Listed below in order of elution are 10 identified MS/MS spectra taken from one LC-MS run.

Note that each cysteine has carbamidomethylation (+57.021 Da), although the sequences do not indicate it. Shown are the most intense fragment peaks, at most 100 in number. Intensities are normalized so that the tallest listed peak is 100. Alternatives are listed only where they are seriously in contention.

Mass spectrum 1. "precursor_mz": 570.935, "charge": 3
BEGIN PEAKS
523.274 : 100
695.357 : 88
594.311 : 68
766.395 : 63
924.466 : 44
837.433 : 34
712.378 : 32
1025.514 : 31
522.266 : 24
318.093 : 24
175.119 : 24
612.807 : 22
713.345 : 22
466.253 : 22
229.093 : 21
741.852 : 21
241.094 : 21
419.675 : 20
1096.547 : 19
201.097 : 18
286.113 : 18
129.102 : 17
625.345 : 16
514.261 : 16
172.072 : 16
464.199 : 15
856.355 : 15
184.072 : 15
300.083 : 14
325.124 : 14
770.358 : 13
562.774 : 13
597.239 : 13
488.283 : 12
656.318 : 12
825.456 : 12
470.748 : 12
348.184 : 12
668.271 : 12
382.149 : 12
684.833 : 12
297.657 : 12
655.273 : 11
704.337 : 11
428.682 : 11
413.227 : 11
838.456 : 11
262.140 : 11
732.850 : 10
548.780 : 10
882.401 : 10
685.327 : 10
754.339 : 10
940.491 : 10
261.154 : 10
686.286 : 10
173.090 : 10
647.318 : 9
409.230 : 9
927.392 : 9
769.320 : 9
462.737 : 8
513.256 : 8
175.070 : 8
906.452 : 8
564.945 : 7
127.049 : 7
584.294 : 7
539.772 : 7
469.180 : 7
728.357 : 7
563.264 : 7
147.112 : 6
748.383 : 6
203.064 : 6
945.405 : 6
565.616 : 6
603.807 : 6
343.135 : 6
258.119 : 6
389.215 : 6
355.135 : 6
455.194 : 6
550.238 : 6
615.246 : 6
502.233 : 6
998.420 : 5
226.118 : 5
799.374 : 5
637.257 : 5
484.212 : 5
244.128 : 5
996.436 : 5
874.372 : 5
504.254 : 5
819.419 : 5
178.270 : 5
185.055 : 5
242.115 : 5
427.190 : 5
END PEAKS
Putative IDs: {"GGGGGGGSGAATSAATAGGPHR": 0.99}
Modifications: none
Bonds covered: 18 of 21
Fragment annotation: 172.072 is b3 | 173.090 is internal AT | 175.119 is y1 | 201.097 is a4 | 226.118 is internal AAT-18 | 229.093 is b4 | 244.128 is internal AAT | 258.119 is a5 | 262.140 is y5^2 | 286.113 is b5 | 297.657 is y6^2 | 325.124 is b6-18 | 343.135 is b6 | 348.184 is y7^2 | 382.149 is b7-18 | 409.230 is y3 | 462.737 is y10^2 | 466.253 is y4 | 469.180 is b8-18 | 504.254 is y11-18^2 | 513.256 is y11^2 | 523.274 is y5 | 539.772 is y12-18^2 | 548.780 is y12^2 | 584.294 is y13^2 | 594.311 is y6 | 597.239 is b10-18 | 603.807 is y14-18^2 | 612.807 is y14^2 | 615.246 is b10 | 647.318 is y15-18^2 | 656.318 is y15^2 | 668.271 is b11-18 | 684.833 is y16^2 | 686.286 is b11 | 695.357 is y7 | 704.337 is y17-18^2 | 713.345 is y17^2 | 732.850 is y18-18^2 | 741.852 is y18^2 | 748.383 is y8-18 | 766.395 is y8 | 769.320 is b12-18 | 770.358 is y19^2 | 819.419 is y9-18 | 837.433 is y9 | 856.355 is b13-18 | 874.372 is b13 | 906.452 is y10-18 | 924.466 is y10 | 927.392 is b14-18 | 945.405 is b14 | 998.420 is b15-18 | 1025.514 is y11 | 1096.547 is y12
Likely interfering peptide: DSDLSHVQNK (2+), giving 147.112 is y1 | 203.064 is b2 | 261.154 is y2 | 318.093 is b3 | 389.215 is y3 | 488.283 is y4 | 625.345 is y5 | 712.378 is y6 | 754.339 is b7 | 825.456 is y7 | 940.491 is y8 | 996.436 is b9

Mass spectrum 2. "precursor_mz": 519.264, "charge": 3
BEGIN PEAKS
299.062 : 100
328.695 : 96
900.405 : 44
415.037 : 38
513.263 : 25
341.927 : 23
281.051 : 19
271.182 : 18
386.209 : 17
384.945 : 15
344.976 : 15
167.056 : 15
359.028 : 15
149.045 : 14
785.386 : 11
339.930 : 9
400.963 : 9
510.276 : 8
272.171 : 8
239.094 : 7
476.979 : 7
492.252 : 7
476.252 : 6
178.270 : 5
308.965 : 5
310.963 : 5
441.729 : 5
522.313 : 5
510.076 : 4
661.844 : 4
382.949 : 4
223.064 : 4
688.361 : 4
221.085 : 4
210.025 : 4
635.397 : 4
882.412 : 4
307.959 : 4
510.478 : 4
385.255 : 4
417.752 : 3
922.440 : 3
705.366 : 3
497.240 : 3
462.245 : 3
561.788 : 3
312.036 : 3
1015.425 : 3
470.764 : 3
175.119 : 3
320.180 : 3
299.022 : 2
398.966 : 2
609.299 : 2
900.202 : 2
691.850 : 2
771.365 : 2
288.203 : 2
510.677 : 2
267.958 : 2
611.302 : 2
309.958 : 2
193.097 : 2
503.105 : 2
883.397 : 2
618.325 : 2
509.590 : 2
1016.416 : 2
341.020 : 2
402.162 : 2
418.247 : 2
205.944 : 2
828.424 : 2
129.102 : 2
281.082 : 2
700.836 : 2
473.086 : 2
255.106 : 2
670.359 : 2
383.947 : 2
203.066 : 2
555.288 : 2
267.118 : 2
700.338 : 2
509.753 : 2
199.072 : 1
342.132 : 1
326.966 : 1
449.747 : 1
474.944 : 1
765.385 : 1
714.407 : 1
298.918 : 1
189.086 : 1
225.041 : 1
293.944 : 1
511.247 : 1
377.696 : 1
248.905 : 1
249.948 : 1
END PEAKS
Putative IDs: {"ESSLRPDDDRIPR": 0.99}
Modifications: none
Bonds covered: 8 of 12
Fragment annotation: 175.119 is y1 | 189.086 is a2 | 199.072 is b2-18 | 271.182 is y4^2 | 272.171 is y2 | 320.180 is y5-17^2 | 328.695 is y5^2 | 377.696 is y6-17^2 | 385.255 is y3 | 386.209 is y6^2 | 476.252 is y12^3 | 492.252 is y8^2 | 513.263 is parent-18^3 | 555.288 is b5-18 | 561.788 is y9-17^2 | 618.325 is y10-17^2 | 661.844 is y11-17^2 | 705.366 is y12-17^2 | 785.386 is b7 | 900.405 is b8 | 1015.425 is b9

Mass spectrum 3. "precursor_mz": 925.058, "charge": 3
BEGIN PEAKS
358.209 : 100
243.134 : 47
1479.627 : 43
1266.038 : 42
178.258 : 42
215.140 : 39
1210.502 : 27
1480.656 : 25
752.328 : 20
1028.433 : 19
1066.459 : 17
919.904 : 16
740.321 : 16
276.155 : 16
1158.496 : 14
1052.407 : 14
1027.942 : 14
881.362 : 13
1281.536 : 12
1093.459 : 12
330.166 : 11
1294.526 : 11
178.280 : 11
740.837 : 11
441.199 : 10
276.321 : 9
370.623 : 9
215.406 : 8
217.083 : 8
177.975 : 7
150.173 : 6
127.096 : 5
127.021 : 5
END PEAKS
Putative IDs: {"LESEMETDCKAPTAGSGQECSTQEK": 0.90}
Modifications: only the fixed ones
Bonds covered: 10 of 24
Fragment annotation: 215.140 is a2 | 217.083 is internal ES | 243.134 is b2 | 276.155 is y2 | 330.166 is b3 | 441.199 is b4-18 | 740.321 is y14^2 | 752.328 is y6 | 881.362 is y7 | 919.904 is y17^2 | 1027.942 is y19^2 | 1210.502 is y11 | 1281.536 is y12 | 1294.526 is b11 | 1479.627 is y14

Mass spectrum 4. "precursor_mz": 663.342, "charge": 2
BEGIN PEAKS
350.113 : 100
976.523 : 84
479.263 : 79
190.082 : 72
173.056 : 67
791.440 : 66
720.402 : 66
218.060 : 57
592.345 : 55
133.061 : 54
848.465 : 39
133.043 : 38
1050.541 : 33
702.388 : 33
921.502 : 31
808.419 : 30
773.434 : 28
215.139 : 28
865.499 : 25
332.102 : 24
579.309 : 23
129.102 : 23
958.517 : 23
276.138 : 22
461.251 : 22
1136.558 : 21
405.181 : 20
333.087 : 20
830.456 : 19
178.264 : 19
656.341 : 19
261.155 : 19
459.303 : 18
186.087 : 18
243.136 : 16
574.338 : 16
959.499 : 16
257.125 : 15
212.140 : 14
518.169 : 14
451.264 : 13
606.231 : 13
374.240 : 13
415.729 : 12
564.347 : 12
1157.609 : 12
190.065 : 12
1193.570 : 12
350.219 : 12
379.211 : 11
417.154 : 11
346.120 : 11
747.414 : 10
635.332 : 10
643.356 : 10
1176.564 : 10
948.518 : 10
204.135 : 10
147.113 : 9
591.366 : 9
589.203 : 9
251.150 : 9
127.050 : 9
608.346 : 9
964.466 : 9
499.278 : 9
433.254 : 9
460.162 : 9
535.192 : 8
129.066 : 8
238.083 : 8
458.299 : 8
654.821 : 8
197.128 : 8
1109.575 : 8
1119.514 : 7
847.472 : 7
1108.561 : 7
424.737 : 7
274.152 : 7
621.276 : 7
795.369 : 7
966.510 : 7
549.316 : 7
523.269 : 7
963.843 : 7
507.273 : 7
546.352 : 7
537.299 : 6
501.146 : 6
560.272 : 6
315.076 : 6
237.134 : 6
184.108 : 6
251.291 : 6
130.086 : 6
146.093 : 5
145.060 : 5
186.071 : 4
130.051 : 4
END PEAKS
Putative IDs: {"M[Oxidation]KEIAEAYLGGK": 0.90}
Modifications: oxidation on M1
Bonds covered: 9 of 11
Fragment annotation: 129.102 is y1-18 | 130.086 is y1-17 | 147.113 is y1 | 204.135 is y2 | 212.140 is b2-64 | 261.155 is y3 | 276.138 is b2 | 374.240 is y4 | 405.181 is b3 | 461.251 is y9^2 | 537.299 is y5 | 608.346 is y6 | 654.821 is parent-17^2 | 808.419 is y8 | 921.502 is y9 | 1050.541 is y10

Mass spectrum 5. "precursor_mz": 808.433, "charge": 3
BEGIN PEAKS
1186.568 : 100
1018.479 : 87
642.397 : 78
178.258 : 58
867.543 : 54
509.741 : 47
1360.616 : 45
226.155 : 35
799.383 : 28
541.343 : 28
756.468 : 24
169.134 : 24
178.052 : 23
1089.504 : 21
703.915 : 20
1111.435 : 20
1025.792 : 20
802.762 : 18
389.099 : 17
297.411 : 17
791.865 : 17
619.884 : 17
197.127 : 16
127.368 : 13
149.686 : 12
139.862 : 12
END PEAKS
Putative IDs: {"RASILTPKPVSSPAPSSNGQLCR": 0.90}
Modifications: only the fixed ones
Bonds covered: 7 of 22
Fragment annotation: 169.134 is internal PV-28 | 197.127 is internal PV | 226.155 is internal PK | 509.741 is y9^2 | 541.343 is b5 | 642.397 is b6 | 802.762 is parent-17^3 | 867.543 is b8 | 1018.479 is y9 | 1089.504 is y10 | 1186.568 is y11 | 1360.616 is y13

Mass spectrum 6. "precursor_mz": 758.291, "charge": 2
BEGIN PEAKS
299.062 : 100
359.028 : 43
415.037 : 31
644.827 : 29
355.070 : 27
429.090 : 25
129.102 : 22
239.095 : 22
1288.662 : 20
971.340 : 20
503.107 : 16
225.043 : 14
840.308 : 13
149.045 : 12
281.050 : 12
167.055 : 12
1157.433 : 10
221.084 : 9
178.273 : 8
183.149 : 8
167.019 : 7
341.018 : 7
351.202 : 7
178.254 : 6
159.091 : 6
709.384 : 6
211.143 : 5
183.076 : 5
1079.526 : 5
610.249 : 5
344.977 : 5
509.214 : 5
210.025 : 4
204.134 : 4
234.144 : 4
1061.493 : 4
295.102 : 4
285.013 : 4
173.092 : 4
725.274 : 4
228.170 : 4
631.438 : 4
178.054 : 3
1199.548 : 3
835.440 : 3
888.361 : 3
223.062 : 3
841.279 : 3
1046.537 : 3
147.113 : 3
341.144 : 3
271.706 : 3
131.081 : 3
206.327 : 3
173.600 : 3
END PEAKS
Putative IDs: {"EAGTWMDDTCDSK": 0.90}
Modifications: only the fixed ones
Bonds covered: 7 of 12
Fragment annotation: 129.102 is y1-18 | 147.113 is y1 | 159.091 is W immonium | 173.092 is a2 | 183.076 is b2-18 | 234.144 is y2 | 341.144 is b4-18 | 610.249 is y5 | 725.274 is y6 | 840.308 is y7 | 971.340 is y8 | 1157.433 is y9

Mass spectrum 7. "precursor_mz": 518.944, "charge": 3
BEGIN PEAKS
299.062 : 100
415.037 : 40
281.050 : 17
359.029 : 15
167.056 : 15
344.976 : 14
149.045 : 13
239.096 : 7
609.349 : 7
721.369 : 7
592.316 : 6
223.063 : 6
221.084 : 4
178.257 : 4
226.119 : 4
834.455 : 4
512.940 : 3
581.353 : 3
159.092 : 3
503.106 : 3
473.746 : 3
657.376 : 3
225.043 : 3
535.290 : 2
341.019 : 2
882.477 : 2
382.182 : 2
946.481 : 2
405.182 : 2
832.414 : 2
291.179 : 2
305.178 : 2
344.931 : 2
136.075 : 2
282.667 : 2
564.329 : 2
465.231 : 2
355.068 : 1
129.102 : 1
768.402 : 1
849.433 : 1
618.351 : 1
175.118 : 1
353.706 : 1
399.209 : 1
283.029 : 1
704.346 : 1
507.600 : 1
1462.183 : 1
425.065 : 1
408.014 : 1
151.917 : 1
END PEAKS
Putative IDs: {"QNRPIPQWIQM[Oxidation]K": 0.90}
Modifications: oxidation on M11
Bonds covered: 5 of 11
Fragment annotation: 129.102 is y1-18 | 159.092 is W immonium | 305.178 is b5^2 | 353.706 is b6^2 | 382.182 is b3-17 | 399.209 is b3 | 405.182 is y3-17 | 465.231 is y7-17^2 | 473.746 is y7^2 | 512.940 is parent-18^3 | 535.290 is y4 | 581.353 is a5 | 592.316 is b5-17 | 609.349 is b5 | 657.376 is y5-64 | 704.346 is y5-17 | 721.369 is y5 | 832.414 is y6-17 | 834.455 is b7 | 849.433 is y6 | 946.481 is y7

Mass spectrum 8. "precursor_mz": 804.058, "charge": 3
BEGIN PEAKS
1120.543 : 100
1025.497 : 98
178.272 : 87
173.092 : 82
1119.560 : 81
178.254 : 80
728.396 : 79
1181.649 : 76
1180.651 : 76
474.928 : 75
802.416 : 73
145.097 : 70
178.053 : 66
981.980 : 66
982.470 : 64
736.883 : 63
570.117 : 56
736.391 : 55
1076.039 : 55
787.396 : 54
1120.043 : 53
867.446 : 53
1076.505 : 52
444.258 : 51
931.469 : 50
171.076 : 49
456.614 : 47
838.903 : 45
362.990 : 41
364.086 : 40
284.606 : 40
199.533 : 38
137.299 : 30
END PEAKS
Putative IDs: {"TASTSTQMMGPHPAAAAAAAAAPATR": 0.90}
Modifications: none
Bonds covered: 10 of 25
Fragment annotation: 145.097 is a2 | 173.092 is b2 | 444.258 is y4 | 728.396 is y8 | 736.391 is y17^2 | 867.446 is y19^2 | 931.469 is y20^2 | 981.980 is y21^2 | 1025.497 is y22^2 | 1076.039 is y23^2 | 1119.560 is y24^2 | 1180.651 is y14 | 1181.649 is y14 13C

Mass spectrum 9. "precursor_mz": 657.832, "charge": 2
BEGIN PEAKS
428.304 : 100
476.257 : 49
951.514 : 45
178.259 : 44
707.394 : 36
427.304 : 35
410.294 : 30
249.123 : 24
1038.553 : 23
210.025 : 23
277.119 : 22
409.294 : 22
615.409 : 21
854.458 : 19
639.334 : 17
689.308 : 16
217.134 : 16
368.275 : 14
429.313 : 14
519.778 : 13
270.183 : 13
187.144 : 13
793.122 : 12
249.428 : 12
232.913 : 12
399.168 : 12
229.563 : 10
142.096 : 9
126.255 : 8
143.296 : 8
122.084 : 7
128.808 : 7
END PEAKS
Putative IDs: {"EFSPFGTITSTK": 0.90}
Modifications: none
Bonds covered: 4 of 11
Fragment annotation: 249.123 is a2 | 277.119 is b2 | 476.257 is y9^2 | 519.778 is y10^2 | 707.394 is y7 | 854.458 is y8 | 951.514 is y9 | 1038.553 is y10

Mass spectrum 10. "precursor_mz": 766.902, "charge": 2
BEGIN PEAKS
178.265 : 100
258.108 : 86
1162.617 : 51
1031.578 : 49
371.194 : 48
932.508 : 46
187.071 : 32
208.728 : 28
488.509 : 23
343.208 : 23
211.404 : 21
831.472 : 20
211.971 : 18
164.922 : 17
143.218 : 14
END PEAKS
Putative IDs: {"DAALMVTNDGATILK": 0.90}
Modifications: none
Bonds covered: 5 of 14
Fragment annotation: 187.071 is b2 | 258.108 is b3 | 371.194 is b4 | 932.508 is y9 | 1031.578 is y10 | 1162.617 is y11

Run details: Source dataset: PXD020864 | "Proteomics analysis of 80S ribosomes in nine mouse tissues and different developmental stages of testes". Organism: Mus musculus. Protease for the digest: trypsin. Spectra were acquired by HCD fragmentation; the instrument was Orbitrap Fusion Lumos.